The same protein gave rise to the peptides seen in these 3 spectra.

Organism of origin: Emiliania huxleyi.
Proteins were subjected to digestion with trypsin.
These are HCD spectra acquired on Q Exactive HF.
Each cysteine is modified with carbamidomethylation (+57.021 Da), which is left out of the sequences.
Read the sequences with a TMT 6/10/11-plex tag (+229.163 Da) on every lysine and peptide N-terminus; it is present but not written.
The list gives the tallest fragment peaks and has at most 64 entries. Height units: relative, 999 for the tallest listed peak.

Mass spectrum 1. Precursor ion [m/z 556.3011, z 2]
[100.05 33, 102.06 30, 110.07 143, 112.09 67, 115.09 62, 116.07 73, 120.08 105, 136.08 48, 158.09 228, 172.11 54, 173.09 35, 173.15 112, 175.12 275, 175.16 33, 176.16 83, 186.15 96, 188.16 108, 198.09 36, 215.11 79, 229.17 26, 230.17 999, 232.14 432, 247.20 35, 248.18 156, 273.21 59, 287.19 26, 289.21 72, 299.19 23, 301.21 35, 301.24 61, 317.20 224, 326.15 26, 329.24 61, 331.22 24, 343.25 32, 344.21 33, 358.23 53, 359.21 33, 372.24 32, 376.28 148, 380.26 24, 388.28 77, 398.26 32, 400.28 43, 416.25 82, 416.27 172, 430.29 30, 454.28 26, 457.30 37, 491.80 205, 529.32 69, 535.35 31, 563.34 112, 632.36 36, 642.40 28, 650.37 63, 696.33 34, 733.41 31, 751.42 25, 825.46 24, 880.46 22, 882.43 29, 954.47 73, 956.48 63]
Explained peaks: {"y1": 175.12, "y2": 232.14, "y6": 696.33, "b1": 317.20, "b2": 416.27, "b3": 563.34, "b4": 650.37, "b5": 751.42, "b6": 880.46, "y1-NH3": 158.09, "y2-NH3": 215.11, "b2-H2O": 398.26, "b4-H2O": 632.36, "b5-H2O": 733.41, "a1": 289.21, "a2": 388.28, "a3": 535.35, "immonium E": 102.06, "immonium R-NH3": 112.09, "immonium F": 120.08, "cleaved tag": 230.17}
Best hit: SVFSTEGR
Match confidence: 99%

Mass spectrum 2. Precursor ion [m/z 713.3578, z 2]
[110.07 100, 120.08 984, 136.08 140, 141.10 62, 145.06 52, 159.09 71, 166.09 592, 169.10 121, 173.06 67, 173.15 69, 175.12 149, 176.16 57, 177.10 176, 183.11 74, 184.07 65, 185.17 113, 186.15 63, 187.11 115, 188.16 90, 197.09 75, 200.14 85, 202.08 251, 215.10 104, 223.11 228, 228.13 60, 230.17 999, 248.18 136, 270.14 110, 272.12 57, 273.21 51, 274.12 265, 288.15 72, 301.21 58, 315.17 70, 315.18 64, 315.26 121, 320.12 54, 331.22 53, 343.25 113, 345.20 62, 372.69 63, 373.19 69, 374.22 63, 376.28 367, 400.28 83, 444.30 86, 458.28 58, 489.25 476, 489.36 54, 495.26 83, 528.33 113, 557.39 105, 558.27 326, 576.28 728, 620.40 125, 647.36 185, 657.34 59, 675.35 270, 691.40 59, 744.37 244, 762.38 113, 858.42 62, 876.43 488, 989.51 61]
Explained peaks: {"y1": 166.09, "y2": 223.11, "b2": 374.22, "b3": 489.25, "b4": 576.28, "b5": 675.35, "b6": 762.38, "b7": 876.43, "b8": 989.51, "y3-H2O": 320.12, "b4-H2O": 558.27, "b5-H2O": 657.34, "b6-H2O": 744.37, "b7-H2O": 858.42, "a5": 647.36, "int(DG-CO)": 145.06, "int(SV-H2O)": 169.10, "int(DG)": 173.06, "int(SN-H2O)": 184.07, "int(SV)": 187.11, "int(NL-CO)": 200.14, "int(SN)": 202.08, "int(VD)": 215.10, "int(NL)": 228.13, "int(VDG)": 272.12, "int(SNL)": 315.17, "immonium F": 120.08, "cleaved tag": 230.17}
Best hit: GSDSVSNLVDGF
Match confidence: 99%

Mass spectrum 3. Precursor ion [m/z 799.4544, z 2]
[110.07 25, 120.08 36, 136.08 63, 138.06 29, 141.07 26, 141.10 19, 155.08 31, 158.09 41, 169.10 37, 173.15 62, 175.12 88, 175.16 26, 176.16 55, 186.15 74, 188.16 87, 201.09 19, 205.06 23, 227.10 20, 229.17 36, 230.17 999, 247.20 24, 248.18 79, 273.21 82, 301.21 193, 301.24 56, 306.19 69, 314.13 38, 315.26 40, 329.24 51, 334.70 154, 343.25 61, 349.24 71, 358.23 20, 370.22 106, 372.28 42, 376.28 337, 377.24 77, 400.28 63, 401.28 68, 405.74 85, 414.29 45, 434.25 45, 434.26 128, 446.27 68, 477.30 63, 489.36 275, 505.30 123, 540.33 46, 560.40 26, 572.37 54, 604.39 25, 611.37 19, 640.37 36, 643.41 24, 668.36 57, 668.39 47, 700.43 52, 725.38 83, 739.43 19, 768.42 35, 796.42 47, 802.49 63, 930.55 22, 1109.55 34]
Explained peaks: {"y1": 376.28, "y2": 489.36, "y3": 604.39, "y5": 802.49, "y7": 930.55, "b1": 377.24, "b2": 434.26, "b3": 505.30, "b4": 668.36, "b5": 725.38, "b6": 796.42, "b9": 1109.55, "a1": 349.24, "a3": 477.30, "a4": 640.37, "a6": 768.42, "int(PTD)": 314.13, "immonium F": 120.08, "immonium Y": 136.08, "cleaved tag": 230.17}
Best hit: FGAYGAPTDIK
Match confidence: 99%

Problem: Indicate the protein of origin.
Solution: Uncharacterized protein (EMIHUDRAFT_438507, R1G3P4).

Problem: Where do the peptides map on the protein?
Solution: SVFSTEGR (9-16), FGAYGAPTDIK (17-27), GSDSVSNLVDGF (127-138).

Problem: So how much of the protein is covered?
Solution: 31 of 138 residues (22%).